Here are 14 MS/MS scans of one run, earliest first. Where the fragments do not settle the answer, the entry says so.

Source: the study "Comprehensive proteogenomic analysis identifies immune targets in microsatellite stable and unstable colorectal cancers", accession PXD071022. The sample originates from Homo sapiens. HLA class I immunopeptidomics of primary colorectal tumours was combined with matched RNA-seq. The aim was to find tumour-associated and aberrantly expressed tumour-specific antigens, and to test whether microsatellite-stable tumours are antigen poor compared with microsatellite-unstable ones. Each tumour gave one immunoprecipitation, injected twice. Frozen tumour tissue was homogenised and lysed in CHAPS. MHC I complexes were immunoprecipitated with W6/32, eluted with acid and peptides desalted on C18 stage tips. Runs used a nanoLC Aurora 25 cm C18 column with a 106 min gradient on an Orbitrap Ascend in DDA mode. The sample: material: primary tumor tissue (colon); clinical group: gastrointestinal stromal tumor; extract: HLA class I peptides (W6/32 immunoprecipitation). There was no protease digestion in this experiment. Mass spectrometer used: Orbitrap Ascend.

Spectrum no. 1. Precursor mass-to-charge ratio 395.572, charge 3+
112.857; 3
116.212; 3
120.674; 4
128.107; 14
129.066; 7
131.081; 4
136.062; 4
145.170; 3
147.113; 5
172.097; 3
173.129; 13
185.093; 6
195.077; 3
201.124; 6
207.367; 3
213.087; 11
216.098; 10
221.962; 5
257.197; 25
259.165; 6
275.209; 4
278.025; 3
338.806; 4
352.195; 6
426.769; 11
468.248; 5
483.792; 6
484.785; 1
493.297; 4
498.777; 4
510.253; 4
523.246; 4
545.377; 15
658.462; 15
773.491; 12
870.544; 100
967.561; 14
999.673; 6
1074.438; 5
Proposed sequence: VTNPDIAAKKK
Estimated probability: 99%
Intensity explained: 71%; From protein: Small subunit processome component 20 homolog (UTP20, O75691); Residues: 2736-2746; Neutral mass: 1183.694 Da
Peak labels:
112.857; 3 [?]
116.212; 3 [?]
120.674; 4 [?]
128.107; 14 [?]
129.066; 7 [?]
131.081; 4 [?]
136.062; 4 [?]
145.170; 3 [?]
147.113; 5 [y(1)]
172.097; 3 [?]
173.129; 13 [a(2)]
185.093; 6 [int(PD-28)]
195.077; 3 [?]
201.124; 6 [b(2)]
207.367; 3 [?]
213.087; 11 [int(PD)]
216.098; 10 [int(TN)]
221.962; 5 [?]
257.197; 25 [y(2)-18]
259.165; 6 [?]
275.209; 4 [y(2)]
278.025; 3 [?]
338.806; 4 [?]
352.195; 6 [?]
426.769; 11 [y(8)-18(2+)]
468.248; 5 [int(PDIAA)]
483.792; 6 [y(9)-18(2+)]
484.785; 1 [?]
493.297; 4 [?]
498.777; 4 [?]
510.253; 4 [?]
523.246; 4 [?]
545.377; 15 [y(5)]
658.462; 15 [y(6)]
773.491; 12 [y(7)]
870.544; 100 [y(8)]
967.561; 14 [y(9)-17]
999.673; 6 [?]
1074.438; 5 [?]

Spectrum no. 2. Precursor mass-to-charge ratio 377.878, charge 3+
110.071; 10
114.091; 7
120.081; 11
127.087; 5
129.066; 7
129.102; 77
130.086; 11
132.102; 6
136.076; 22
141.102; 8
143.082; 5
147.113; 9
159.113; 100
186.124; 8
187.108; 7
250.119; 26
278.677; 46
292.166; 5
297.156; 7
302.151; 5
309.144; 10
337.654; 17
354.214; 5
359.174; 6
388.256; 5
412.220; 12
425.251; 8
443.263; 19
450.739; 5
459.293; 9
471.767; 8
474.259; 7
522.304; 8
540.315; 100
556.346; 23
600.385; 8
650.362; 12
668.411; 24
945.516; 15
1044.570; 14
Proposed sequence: SVNYKPPAQK
Estimated probability: 99%
Intensity explained: 58%; From protein: Rho GDP-dissociation inhibitor 1 (ARHGDIA, P52565); Residues: 24-33; Neutral mass: 1130.612 Da
Peak labels:
110.071; 10 [?]
114.091; 7 [?]
120.081; 11 [?]
127.087; 5 [?]
129.066; 7 [?]
129.102; 77 [y(1)-18]
130.086; 11 [y(1)-17]
132.102; 6 [?]
136.076; 22 [immonium Y]
141.102; 8 [?]
143.082; 5 [?]
147.113; 9 [y(1)]
159.113; 100 [a(2)]
186.124; 8 [?]
187.108; 7 [b(2)]
250.119; 26 [?]
278.677; 46 [?]
292.166; 5 [int(YK)]
297.156; 7 [int(PAQ)]
302.151; 5 [?]
309.144; 10 [?]
337.654; 17 [?]
354.214; 5 [?]
359.174; 6 [?]
388.256; 5 [?]
412.220; 12 [?]
425.251; 8 [y(4)-18]
443.263; 19 [y(4)]
450.739; 5 [?]
459.293; 9 [?]
471.767; 8 [?]
474.259; 7 [?]
522.304; 8 [?]
540.315; 100 [y(5)]
556.346; 23 [?]
600.385; 8 [?]
650.362; 12 [?]
668.411; 24 [y(6)]
945.516; 15 [y(8)]
1044.570; 14 [?]

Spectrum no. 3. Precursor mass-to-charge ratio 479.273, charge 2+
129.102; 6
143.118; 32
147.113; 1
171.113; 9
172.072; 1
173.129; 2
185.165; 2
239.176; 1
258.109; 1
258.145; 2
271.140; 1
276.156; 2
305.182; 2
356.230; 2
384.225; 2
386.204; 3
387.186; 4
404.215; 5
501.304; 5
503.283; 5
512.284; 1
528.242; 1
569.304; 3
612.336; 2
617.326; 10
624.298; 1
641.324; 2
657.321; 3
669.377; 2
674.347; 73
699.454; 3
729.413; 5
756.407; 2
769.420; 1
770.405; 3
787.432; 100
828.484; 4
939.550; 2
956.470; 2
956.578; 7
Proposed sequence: AVIGNVQEK
Estimated probability: 99%
Intensity explained: 84%; From protein: Adenosine 3'-phospho 5'-phosphosulfate transporter 2 (SLC35B3, Q9H1N7); Residues: 240-248; Neutral mass: 956.531 Da
Peak labels:
129.102; 6 [y(1)-18]
143.118; 32 [a(2)]
147.113; 1 [y(1)]
171.113; 9 [b(2)]
172.072; 1 [int(GN)]
173.129; 2 [?]
185.165; 2 [?]
239.176; 1 [?]
258.109; 1 [int(QE)]
258.145; 2 [y(2)-18]
271.140; 1 [int(GNV)]
276.156; 2 [y(2)]
305.182; 2 [?]
356.230; 2 [?]
384.225; 2 [int(VIGN)]
386.204; 3 [y(3)-18]
387.186; 4 [y(3)-17]
404.215; 5 [y(3)]
501.304; 5 [?]
503.283; 5 [y(4)]
512.284; 1 [?]
528.242; 1 [?]
569.304; 3 [?]
612.336; 2 [?]
617.326; 10 [y(5)]
624.298; 1 [?]
641.324; 2 [?]
657.321; 3 [y(6)-17]
669.377; 2 [?]
674.347; 73 [y(6)]
699.454; 3 [?]
729.413; 5 [?]
756.407; 2 [?]
769.420; 1 [y(7)-18]
770.405; 3 [y(7)-17]
787.432; 100 [y(7)]
828.484; 4 [?]
939.550; 2 [?]
956.470; 2 [?]
956.578; 7 [?]
Further peaks fit a co-eluting peptide: KVIDPVTGK (2+), giving 305.182 is y(3), 501.304 is y(5), 729.413 is y(7), 828.484 is y(8)

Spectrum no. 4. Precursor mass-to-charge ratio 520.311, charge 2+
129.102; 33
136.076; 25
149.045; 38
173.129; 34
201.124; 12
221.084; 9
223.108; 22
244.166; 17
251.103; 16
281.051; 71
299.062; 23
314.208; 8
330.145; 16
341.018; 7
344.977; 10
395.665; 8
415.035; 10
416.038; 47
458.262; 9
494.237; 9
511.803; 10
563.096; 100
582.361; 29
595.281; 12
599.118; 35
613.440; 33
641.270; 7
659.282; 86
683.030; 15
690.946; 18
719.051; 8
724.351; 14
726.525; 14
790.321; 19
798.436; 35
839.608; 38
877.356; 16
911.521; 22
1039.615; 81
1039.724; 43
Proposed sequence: KITDPIQPK
Estimated probability: 90%
Intensity explained: 22%; From protein: Anoctamin-1 (ANO1, Q5XXA6); Residues: 200-208; Neutral mass: 1038.607 Da
Peak labels:
129.102; 33 [y(1)-18]
136.076; 25 [?]
149.045; 38 [?]
173.129; 34 [?]
201.124; 12 [?]
221.084; 9 [?]
223.108; 22 [?]
244.166; 17 [y(2)]
251.103; 16 [?]
281.051; 71 [?]
299.062; 23 [?]
314.208; 8 [?]
330.145; 16 [?]
341.018; 7 [?]
344.977; 10 [?]
395.665; 8 [?]
415.035; 10 [?]
416.038; 47 [?]
458.262; 9 [b(4)]
494.237; 9 [?]
511.803; 10 [precursor-17(2+)]
563.096; 100 [?]
582.361; 29 [y(5)]
595.281; 12 [?]
599.118; 35 [?]
613.440; 33 [?]
641.270; 7 [?]
659.282; 86 [?]
683.030; 15 [?]
690.946; 18 [?]
719.051; 8 [?]
724.351; 14 [?]
726.525; 14 [?]
790.321; 19 [?]
798.436; 35 [y(7)]
839.608; 38 [?]
877.356; 16 [?]
911.521; 22 [y(8)]
1039.615; 81 [precursor]
1039.724; 43 [?]

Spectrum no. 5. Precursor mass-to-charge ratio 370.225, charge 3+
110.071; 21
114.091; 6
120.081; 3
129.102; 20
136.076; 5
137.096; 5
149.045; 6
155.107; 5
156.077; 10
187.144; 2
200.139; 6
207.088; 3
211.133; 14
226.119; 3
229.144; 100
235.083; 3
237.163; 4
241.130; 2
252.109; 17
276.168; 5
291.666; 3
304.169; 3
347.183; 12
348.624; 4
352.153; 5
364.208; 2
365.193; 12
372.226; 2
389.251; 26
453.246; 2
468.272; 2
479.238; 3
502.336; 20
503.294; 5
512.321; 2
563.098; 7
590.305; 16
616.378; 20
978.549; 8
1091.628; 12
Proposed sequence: HNIKNITRL
Estimated probability: 99%
Intensity explained: 39%; From protein: Docking protein 6 (DOK6, Q6PKX4); Residues: 63-71; Neutral mass: 1107.653 Da
Peak labels:
110.071; 21 [immonium H]
114.091; 6 [y(1)-18]
120.081; 3 [?]
129.102; 20 [?]
136.076; 5 [?]
137.096; 5 [?]
149.045; 6 [?]
155.107; 5 [?]
156.077; 10 [?]
187.144; 2 [?]
200.139; 6 [?]
207.088; 3 [?]
211.133; 14 [?]
226.119; 3 [?]
229.144; 100 [?]
235.083; 3 [b(2)-17]
237.163; 4 [?]
241.130; 2 [?]
252.109; 17 [b(2)]
276.168; 5 [?]
291.666; 3 [?]
304.169; 3 [b(5)(2+)]
347.183; 12 [b(3)-18]
348.624; 4 [?]
352.153; 5 [?]
364.208; 2 [?]
365.193; 12 [b(3)]
372.226; 2 [y(3)-17]
389.251; 26 [y(3)]
453.246; 2 [?]
468.272; 2 [?]
479.238; 3 [?]
502.336; 20 [y(4)]
503.294; 5 [?]
512.321; 2 [?]
563.098; 7 [?]
590.305; 16 [b(5)-17]
616.378; 20 [y(5)]
978.549; 8 [?]
1091.628; 12 [?]

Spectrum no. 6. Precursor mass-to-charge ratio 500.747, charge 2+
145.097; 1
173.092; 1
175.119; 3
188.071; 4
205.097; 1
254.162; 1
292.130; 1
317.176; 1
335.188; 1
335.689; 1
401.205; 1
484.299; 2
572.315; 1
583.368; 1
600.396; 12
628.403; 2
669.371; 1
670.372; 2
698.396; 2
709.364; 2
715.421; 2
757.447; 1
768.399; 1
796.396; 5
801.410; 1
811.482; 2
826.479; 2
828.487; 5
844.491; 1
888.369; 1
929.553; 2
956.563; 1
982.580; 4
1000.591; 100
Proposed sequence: RPPPSSSSW
Estimated probability: 90%
Intensity explained: 7%; From protein: Ras association domain-containing protein 2 (RASSF2, P50749); Residues: 78-86; Neutral mass: 999.479 Da
Peak labels:
145.097; 1 [?]
173.092; 1 [?]
175.119; 3 [?]
188.071; 4 [?]
205.097; 1 [y(1)]
254.162; 1 [b(2)]
292.130; 1 [y(2)]
317.176; 1 [?]
335.188; 1 [?]
335.689; 1 [?]
401.205; 1 [?]
484.299; 2 [?]
572.315; 1 [?]
583.368; 1 [?]
600.396; 12 [?]
628.403; 2 [?]
669.371; 1 [?]
670.372; 2 [?]
698.396; 2 [?]
709.364; 2 [b(7)]
715.421; 2 [?]
757.447; 1 [?]
768.399; 1 [a(8)]
796.396; 5 [b(8)]
801.410; 1 [?]
811.482; 2 [?]
826.479; 2 [?]
828.487; 5 [?]
844.491; 1 [?]
888.369; 1 [?]
929.553; 2 [?]
956.563; 1 [?]
982.580; 4 [?]
1000.591; 100 [?]
Further peaks fit a co-eluting peptide: ATLDVAVRR (2+), giving 173.092 is b(2), 175.119 is y(1), 401.205 is b(4), 600.396 is y(5), 715.421 is y(6), 826.479 is b(8), 929.553 is y(8)

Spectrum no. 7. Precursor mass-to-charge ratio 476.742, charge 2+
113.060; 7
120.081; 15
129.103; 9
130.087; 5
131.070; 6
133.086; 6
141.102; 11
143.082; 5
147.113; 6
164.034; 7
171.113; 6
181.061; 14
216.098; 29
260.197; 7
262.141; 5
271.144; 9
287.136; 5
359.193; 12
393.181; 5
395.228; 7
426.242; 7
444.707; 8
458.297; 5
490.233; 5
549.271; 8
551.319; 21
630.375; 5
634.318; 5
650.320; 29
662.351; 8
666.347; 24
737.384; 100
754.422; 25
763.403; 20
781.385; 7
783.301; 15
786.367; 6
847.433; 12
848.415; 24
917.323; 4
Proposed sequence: SQADGSFLK
Estimated probability: 99%
Intensity explained: 50%; From protein: Utrophin (UTRN, P46939); Residues: 2047-2055; Neutral mass: 951.469 Da
Peak labels:
113.060; 7 [?]
120.081; 15 [immonium F]
129.103; 9 [y(1)-18]
130.087; 5 [y(1)-17]
131.070; 6 [?]
133.086; 6 [?]
141.102; 11 [?]
143.082; 5 [?]
147.113; 6 [y(1)]
164.034; 7 [?]
171.113; 6 [?]
181.061; 14 [?]
216.098; 29 [b(2)]
260.197; 7 [y(2)]
262.141; 5 [?]
271.144; 9 [?]
287.136; 5 [b(3)]
359.193; 12 [?]
393.181; 5 [?]
395.228; 7 [?]
426.242; 7 [?]
444.707; 8 [?]
458.297; 5 [?]
490.233; 5 [?]
549.271; 8 [?]
551.319; 21 [y(5)]
630.375; 5 [?]
634.318; 5 [?]
650.320; 29 [?]
662.351; 8 [?]
666.347; 24 [y(6)]
737.384; 100 [y(7)]
754.422; 25 [?]
763.403; 20 [?]
781.385; 7 [?]
783.301; 15 [?]
786.367; 6 [?]
847.433; 12 [y(8)-18]
848.415; 24 [y(8)-17]
917.323; 4 [?]

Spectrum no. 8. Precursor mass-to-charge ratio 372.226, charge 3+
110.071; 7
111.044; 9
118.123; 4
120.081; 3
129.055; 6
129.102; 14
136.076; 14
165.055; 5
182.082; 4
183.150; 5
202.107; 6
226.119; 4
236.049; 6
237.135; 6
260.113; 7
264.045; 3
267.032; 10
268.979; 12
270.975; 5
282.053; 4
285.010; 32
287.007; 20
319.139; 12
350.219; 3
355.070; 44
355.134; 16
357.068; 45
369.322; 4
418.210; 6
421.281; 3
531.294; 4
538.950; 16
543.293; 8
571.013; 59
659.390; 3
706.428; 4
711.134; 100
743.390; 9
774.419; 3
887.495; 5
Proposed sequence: KVLDKIVHY
Estimated probability: 90%
Intensity explained: 11%; Neutral mass: 1113.656 Da
Peak labels:
110.071; 7 [immonium H]
111.044; 9 [?]
118.123; 4 [?]
120.081; 3 [?]
129.055; 6 [?]
129.102; 14 [?]
136.076; 14 [immonium Y]
165.055; 5 [?]
182.082; 4 [y(1)]
183.150; 5 [?]
202.107; 6 [?]
226.119; 4 [?]
236.049; 6 [?]
237.135; 6 [?]
260.113; 7 [?]
264.045; 3 [?]
267.032; 10 [?]
268.979; 12 [?]
270.975; 5 [?]
282.053; 4 [?]
285.010; 32 [?]
287.007; 20 [?]
319.139; 12 [y(2)]
350.219; 3 [?]
355.070; 44 [?]
355.134; 16 [?]
357.068; 45 [?]
369.322; 4 [?]
418.210; 6 [y(3)]
421.281; 3 [?]
531.294; 4 [y(4)]
538.950; 16 [?]
543.293; 8 [?]
571.013; 59 [?]
659.390; 3 [y(5)]
706.428; 4 [?]
711.134; 100 [?]
743.390; 9 [?]
774.419; 3 [y(6)]
887.495; 5 [y(7)]

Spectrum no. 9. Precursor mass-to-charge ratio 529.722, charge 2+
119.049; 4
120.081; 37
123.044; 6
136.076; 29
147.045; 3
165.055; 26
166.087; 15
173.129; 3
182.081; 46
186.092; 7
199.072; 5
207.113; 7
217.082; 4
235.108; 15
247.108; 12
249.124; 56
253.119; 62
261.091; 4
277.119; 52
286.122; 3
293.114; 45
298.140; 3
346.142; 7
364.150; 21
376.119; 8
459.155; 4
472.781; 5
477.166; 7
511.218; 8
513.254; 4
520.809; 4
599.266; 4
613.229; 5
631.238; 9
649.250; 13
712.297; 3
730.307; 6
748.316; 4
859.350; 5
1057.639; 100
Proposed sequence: ATMEDTVEY
Estimated probability: 90%
Intensity explained: 26%; From protein: Protein ecdysoneless homolog (ECD, O95905); Residues: 8-16; Neutral mass: 1057.429 Da
Peak labels:
119.049; 4 [?]
120.081; 37 [?]
123.044; 6 [?]
136.076; 29 [immonium Y]
147.045; 3 [?]
165.055; 26 [?]
166.087; 15 [?]
173.129; 3 [?]
182.081; 46 [y(1)]
186.092; 7 [?]
199.072; 5 [?]
207.113; 7 [?]
217.082; 4 [?]
235.108; 15 [?]
247.108; 12 [?]
249.124; 56 [?]
253.119; 62 [?]
261.091; 4 [?]
277.119; 52 [?]
286.122; 3 [b(3)-18]
293.114; 45 [y(2)-18]
298.140; 3 [?]
346.142; 7 [?]
364.150; 21 [?]
376.119; 8 [int(MED)]
459.155; 4 [?]
472.781; 5 [?]
477.166; 7 [int(TMED)]
511.218; 8 [?]
513.254; 4 [?]
520.809; 4 [?]
599.266; 4 [?]
613.229; 5 [?]
631.238; 9 [b(6)-18]
649.250; 13 [b(6)]
712.297; 3 [?]
730.307; 6 [b(7)-18]
748.316; 4 [b(7)]
859.350; 5 [b(8)-18]
1057.639; 100 [?]

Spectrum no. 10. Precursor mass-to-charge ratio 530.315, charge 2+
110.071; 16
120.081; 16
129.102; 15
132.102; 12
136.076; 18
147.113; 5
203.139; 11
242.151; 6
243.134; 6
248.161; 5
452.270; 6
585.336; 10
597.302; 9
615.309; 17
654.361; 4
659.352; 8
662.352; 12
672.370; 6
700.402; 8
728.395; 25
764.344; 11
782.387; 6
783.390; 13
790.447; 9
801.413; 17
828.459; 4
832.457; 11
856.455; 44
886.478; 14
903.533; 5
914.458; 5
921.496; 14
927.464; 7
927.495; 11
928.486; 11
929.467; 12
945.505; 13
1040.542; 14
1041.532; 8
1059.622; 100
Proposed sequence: GVIKDIWTK
Estimated probability: 90%
Intensity explained: 29%; From protein: Uncharacterized protein KIAA0232 (KIAA0232, Q92628); Residues: 823-831; Neutral mass: 1058.615 Da
Peak labels:
110.071; 16 [?]
120.081; 16 [?]
129.102; 15 [a(2)]
132.102; 12 [?]
136.076; 18 [?]
147.113; 5 [y(1)]
203.139; 11 [?]
242.151; 6 [?]
243.134; 6 [?]
248.161; 5 [y(2)]
452.270; 6 [y(7)(2+)]
585.336; 10 [?]
597.302; 9 [?]
615.309; 17 [?]
654.361; 4 [?]
659.352; 8 [?]
662.352; 12 [y(5)]
672.370; 6 [?]
700.402; 8 [?]
728.395; 25 [?]
764.344; 11 [?]
782.387; 6 [?]
783.390; 13 [?]
790.447; 9 [y(6)]
801.413; 17 [?]
828.459; 4 [?]
832.457; 11 [?]
856.455; 44 [?]
886.478; 14 [?]
903.533; 5 [y(7)]
914.458; 5 [?]
921.496; 14 [?]
927.464; 7 [?]
927.495; 11 [?]
928.486; 11 [?]
929.467; 12 [?]
945.505; 13 [?]
1040.542; 14 [?]
1041.532; 8 [?]
1059.622; 100 [precursor]

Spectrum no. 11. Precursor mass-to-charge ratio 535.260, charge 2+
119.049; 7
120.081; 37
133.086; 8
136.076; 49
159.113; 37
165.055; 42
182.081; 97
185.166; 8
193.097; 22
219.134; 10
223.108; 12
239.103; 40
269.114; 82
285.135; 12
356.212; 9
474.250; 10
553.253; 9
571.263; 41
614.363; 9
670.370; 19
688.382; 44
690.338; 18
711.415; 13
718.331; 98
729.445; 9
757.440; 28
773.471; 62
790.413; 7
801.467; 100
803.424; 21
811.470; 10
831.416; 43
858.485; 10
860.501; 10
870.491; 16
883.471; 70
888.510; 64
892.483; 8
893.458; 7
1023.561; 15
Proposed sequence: HFASQFLGY
Estimated probability: 99%
Intensity explained: 38%; From protein: Ubiquitin carboxyl-terminal hydrolase 11 (USP11, P51784); Residues: 388-396; Neutral mass: 1068.505 Da
Peak labels:
119.049; 7 [?]
120.081; 37 [immonium F]
133.086; 8 [?]
136.076; 49 [immonium Y]
159.113; 37 [?]
165.055; 42 [?]
182.081; 97 [y(1)]
185.166; 8 [?]
193.097; 22 [?]
219.134; 10 [?]
223.108; 12 [?]
239.103; 40 [y(2)]
269.114; 82 [?]
285.135; 12 [b(2)]
356.212; 9 [?]
474.250; 10 [?]
553.253; 9 [b(5)-18]
571.263; 41 [b(5)]
614.363; 9 [?]
670.370; 19 [?]
688.382; 44 [?]
690.338; 18 [a(6)]
711.415; 13 [?]
718.331; 98 [b(6)]
729.445; 9 [?]
757.440; 28 [?]
773.471; 62 [?]
790.413; 7 [?]
801.467; 100 [?]
803.424; 21 [a(7)]
811.470; 10 [?]
831.416; 43 [b(7)]
858.485; 10 [?]
860.501; 10 [?]
870.491; 16 [?]
883.471; 70 [?]
888.510; 64 [?]
892.483; 8 [?]
893.458; 7 [?]
1023.561; 15 [?]
Further peaks fit a co-eluting peptide: SVMRLTISY (2+), giving 269.114 is y(2), 474.250 is b(4), 688.382 is b(6), 801.467 is b(7), 883.471 is y(7)

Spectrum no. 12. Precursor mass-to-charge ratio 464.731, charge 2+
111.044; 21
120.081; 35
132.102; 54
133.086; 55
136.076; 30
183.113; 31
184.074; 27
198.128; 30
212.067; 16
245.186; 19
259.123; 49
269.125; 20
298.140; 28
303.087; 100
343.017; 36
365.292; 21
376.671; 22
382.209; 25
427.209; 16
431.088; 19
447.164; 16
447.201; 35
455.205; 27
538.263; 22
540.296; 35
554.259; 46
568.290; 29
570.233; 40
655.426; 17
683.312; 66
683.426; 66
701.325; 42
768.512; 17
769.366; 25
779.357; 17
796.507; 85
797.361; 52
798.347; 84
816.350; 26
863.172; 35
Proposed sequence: LPGGGWDNL
Estimated probability: 99%
Intensity explained: 32%; From protein: Macrophage-expressed gene 1 protein (MPEG1, Q2M385); Residues: 46-54; Neutral mass: 927.447 Da
Peak labels:
111.044; 21 [?]
120.081; 35 [?]
132.102; 54 [y(1)]
133.086; 55 [?]
136.076; 30 [?]
183.113; 31 [?]
184.074; 27 [?]
198.128; 30 [?]
212.067; 16 [?]
245.186; 19 [?]
259.123; 49 [?]
269.125; 20 [int(PGGG)]
298.140; 28 [?]
303.087; 100 [?]
343.017; 36 [?]
365.292; 21 [?]
376.671; 22 [?]
382.209; 25 [b(5)]
427.209; 16 [?]
431.088; 19 [?]
447.164; 16 [?]
447.201; 35 [?]
455.205; 27 [int(PGGGW)]
538.263; 22 [?]
540.296; 35 [a(6)]
554.259; 46 [?]
568.290; 29 [b(6)]
570.233; 40 [int(PGGGWD)]
655.426; 17 [?]
683.312; 66 [b(7)]
683.426; 66 [?]
701.325; 42 [?]
768.512; 17 [?]
769.366; 25 [a(8)]
779.357; 17 [?]
796.507; 85 [?]
797.361; 52 [b(8)]
798.347; 84 [y(8)-17]
816.350; 26 [?]
863.172; 35 [?]

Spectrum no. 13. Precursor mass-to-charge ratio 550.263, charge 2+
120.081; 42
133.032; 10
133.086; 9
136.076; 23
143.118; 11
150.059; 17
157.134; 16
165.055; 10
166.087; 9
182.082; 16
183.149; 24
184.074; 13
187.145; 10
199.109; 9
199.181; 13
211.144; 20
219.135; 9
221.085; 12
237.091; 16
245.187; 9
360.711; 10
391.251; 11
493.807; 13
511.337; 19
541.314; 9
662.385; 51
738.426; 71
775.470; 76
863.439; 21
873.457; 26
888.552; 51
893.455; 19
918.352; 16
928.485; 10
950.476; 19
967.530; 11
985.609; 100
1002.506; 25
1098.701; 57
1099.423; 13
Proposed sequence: KMIFDVESM
Estimated probability: 80%
Neutral mass: 1098.511 Da
Peak labels:
120.081; 42 [immonium F]
133.032; 10 [?]
133.086; 9 [?]
136.076; 23 [?]
143.118; 11 [?]
150.059; 17 [y(1)]
157.134; 16 [?]
165.055; 10 [?]
166.087; 9 [?]
182.082; 16 [?]
183.149; 24 [?]
184.074; 13 [?]
187.145; 10 [?]
199.109; 9 [?]
199.181; 13 [?]
211.144; 20 [?]
219.135; 9 [?]
221.085; 12 [?]
237.091; 16 [y(2)]
245.187; 9 [?]
360.711; 10 [?]
391.251; 11 [?]
493.807; 13 [?]
511.337; 19 [?]
541.314; 9 [?]
662.385; 51 [?]
738.426; 71 [?]
775.470; 76 [?]
863.439; 21 [b(7)]
873.457; 26 [?]
888.552; 51 [?]
893.455; 19 [?]
918.352; 16 [?]
928.485; 10 [?]
950.476; 19 [b(8)]
967.530; 11 [?]
985.609; 100 [?]
1002.506; 25 [?]
1098.701; 57 [?]
1099.423; 13 [?]

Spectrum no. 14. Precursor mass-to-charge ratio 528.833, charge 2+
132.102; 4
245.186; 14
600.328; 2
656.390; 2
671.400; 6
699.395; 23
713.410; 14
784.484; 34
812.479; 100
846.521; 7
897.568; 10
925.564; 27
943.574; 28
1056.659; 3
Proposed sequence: IPARFAGVLL
Estimated probability: 99%
Intensity explained: 90%; From protein: von Willebrand factor (VWF, P04275); Residues: 2-11; Neutral mass: 1055.651 Da
Peak labels:
132.102; 4 [y(1)]
245.186; 14 [y(2)]
600.328; 2 [int(PARFAG)]
656.390; 2 [b(6)]
671.400; 6 [?]
699.395; 23 [?]
713.410; 14 [b(7)]
784.484; 34 [a(8)]
812.479; 100 [b(8)]
846.521; 7 [y(8)]
897.568; 10 [a(9)]
925.564; 27 [b(9)]
943.574; 28 [y(9)]
1056.659; 3 [precursor]